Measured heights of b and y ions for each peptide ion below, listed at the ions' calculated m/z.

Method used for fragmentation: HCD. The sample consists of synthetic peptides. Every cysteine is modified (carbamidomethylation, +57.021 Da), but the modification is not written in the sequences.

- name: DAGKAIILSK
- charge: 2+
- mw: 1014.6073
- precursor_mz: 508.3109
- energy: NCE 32
m/z | INTENSITY | Ion
644.434 | 100 | y6
234.145 | 88 | y2
450.797 | 65 | y9++
669.393 | 52 | b7
415.279 | 52 | y8++
556.309 | 41 | b6
147.113 | 39 | y1
347.229 | 38 | y3
829.551 | 37 | y8
187.071 | 27 | b2
573.397 | 27 | y5
460.313 | 26 | y4
443.225 | 23 | b5
782.477 | 19 | b8
386.768 | 15 | y7++
772.529 | 12 | y7
372.188 | 11 | b4
244.093 | 6 | b3
869.509 | 5 | b9
335.200 | 1 | b7++
435.258 | 1 | b9++
900.588 | 1 | y9

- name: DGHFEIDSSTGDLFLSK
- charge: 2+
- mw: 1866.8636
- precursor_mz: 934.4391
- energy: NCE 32
m/z | INTENSITY | Ion
310.115 | 100 | b3
586.226 | 57 | b5
234.145 | 38 | y2
457.183 | 33 | b4
347.229 | 26 | y3
699.310 | 23 | b6
1169.568 | 23 | y11
494.297 | 20 | y4
607.381 | 19 | y5
1054.542 | 15 | y10
1282.652 | 15 | y12
814.337 | 14 | b7
1261.497 | 13 | b12
1411.695 | 11 | y13
848.415 | 10 | y15++
147.113 | 9 | y1
1374.581 | 8 | b13
779.430 | 8 | y7
967.509 | 8 | y9
631.252 | 7 | b12++
901.369 | 7 | b8
880.477 | 7 | y8
1558.764 | 7 | y14
687.794 | 4 | b13++
988.401 | 4 | b9
1089.448 | 4 | b10
1521.649 | 3 | b14
876.926 | 2 | y16++
1146.470 | 1 | b11
722.408 | 1 | y6
761.328 | 1 | b14++

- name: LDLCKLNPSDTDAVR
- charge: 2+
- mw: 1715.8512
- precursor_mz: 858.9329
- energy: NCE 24
m/z | INTENSITY | Ion
860.411 | 100 | y8
744.877 | 67 | y13++
974.454 | 63 | y9
857.455 | 53 | b7
1087.538 | 42 | y10
743.412 | 38 | b6
561.299 | 23 | y5
688.335 | 22 | y12++
345.224 | 15 | y3
630.328 | 14 | b5
502.233 | 14 | b4
1215.633 | 13 | y11
608.320 | 13 | y11++
1156.567 | 11 | b10
1372.641 | 9 | b12
175.119 | 8 | y1
342.202 | 6 | b3
763.358 | 5 | y7
802.391 | 5 | y14++
1542.747 | 4 | b14
1375.663 | 4 | y12
460.251 | 3 | y4
676.326 | 3 | y6
229.118 | 2 | b2
954.508 | 2 | b8